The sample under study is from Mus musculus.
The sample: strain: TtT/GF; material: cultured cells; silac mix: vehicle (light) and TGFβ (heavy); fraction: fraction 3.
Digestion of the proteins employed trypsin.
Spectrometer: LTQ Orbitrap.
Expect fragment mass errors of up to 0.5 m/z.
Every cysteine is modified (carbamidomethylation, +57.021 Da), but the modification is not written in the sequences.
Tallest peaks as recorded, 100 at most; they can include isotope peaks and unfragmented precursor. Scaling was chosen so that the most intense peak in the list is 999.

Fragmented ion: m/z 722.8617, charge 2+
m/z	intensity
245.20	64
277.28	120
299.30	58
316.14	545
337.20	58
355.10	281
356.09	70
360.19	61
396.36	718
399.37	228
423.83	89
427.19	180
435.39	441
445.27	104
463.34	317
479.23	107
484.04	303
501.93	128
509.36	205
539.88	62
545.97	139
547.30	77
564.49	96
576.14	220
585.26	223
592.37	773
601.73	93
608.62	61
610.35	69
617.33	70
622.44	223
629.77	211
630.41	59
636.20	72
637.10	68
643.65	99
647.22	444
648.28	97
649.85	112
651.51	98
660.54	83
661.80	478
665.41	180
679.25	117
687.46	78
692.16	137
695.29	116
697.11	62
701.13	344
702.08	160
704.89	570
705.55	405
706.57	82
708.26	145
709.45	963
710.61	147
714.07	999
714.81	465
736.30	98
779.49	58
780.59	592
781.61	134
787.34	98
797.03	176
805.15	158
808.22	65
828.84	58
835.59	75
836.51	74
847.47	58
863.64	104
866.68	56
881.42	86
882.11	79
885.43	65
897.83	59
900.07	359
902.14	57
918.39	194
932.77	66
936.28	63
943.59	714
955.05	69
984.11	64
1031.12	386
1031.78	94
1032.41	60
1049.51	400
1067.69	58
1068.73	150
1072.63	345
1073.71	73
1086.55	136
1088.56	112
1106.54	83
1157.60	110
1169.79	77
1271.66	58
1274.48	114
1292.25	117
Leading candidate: EGWEYASLIGWK[Label:13C(6)] (99%)
Calculated mass: 1443.7130 Da | Mass error: -2.9 ppm | Intensity explained: 37% | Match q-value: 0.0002 | Protein match: Myoferlin (Myof, Q69ZN7) | Measured neutral mass: 1443.709 Da | Residues the ladder does not order: E1-W3, W11-K12
Annotation:
mz,ion
396.36,y(3)
509.36,y(4)
622.44,y(5)
709.45,y(6)
780.59,y(7)
943.59,y(8)
1072.63,y(9)
665.41,b(5)
736.30,b(6)
1049.51,b(9)
1106.54,b(10)
355.10,b(3)-H2O
647.22,b(5)-H2O
918.39,b(8)-H2O
1088.56,b(10)-H2O
714.07,precursor-H2O^2+
356.09,b(3)-H2O isotope
648.28,b(5)-H2O isotope
710.61,y(6) isotope
781.61,y(7) isotope
1073.71,y(9) isotope